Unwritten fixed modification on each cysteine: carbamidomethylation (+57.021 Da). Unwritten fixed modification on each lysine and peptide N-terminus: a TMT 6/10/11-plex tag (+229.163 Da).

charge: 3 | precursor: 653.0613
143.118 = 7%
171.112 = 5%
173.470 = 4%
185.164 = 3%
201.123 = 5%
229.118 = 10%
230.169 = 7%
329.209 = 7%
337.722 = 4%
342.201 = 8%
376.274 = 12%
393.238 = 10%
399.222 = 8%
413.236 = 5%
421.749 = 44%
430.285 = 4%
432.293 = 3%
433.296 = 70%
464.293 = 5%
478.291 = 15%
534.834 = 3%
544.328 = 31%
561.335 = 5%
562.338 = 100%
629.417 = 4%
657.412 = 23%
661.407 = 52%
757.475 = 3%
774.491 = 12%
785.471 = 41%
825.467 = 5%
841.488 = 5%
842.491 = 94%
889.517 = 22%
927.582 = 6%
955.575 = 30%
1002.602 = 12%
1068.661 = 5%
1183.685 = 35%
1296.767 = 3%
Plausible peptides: {"SINLQGILDLVEGK": "almost certain"}
Formula: C82[13C]8H155N19[15N]2O26
Calculated mass: 1956.1661 Da
Mass error: -2.1 ppm
Cleavages seen: 12 of 13
Species: Chaetomium thermophilum
Annotation: 143.118 = int(GI-28), 171.112 = int(GI), 201.123 = int(LD-28), 229.118 = int(LD), 230.169 = tag ion, 342.201 = int(ILD), 376.274 = y1, 399.222 = int(GILD), 430.285 = b2, 433.296 = y2, 544.328 = b3, 562.338 = y3, 629.417 = a4, 657.412 = b4, 661.407 = y4, 757.475 = a5, 774.491 = y5, 785.471 = b5, 825.467 = b6-17, 842.491 = b6, 889.517 = y6, 927.582 = a7, 955.575 = b7, 1002.602 = y7, 1068.661 = b8, 1183.685 = b9, 1296.767 = b10

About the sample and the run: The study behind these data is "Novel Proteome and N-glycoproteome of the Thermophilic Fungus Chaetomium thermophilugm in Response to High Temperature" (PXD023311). The sample material stems from Thermochaetoides thermophila. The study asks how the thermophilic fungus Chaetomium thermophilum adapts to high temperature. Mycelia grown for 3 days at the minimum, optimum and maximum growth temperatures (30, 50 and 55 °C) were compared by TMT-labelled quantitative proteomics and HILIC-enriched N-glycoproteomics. The sample: strain: CGMCC 3.17990; material: mycelium; medium: CCM medium; time: 3 days growth; temperature: 30, 50 and 55 °C mixed in one TMT set; fraction: 17. Protease: trypsin. Data were collected with HCD fragmentation on Q Exactive Plus.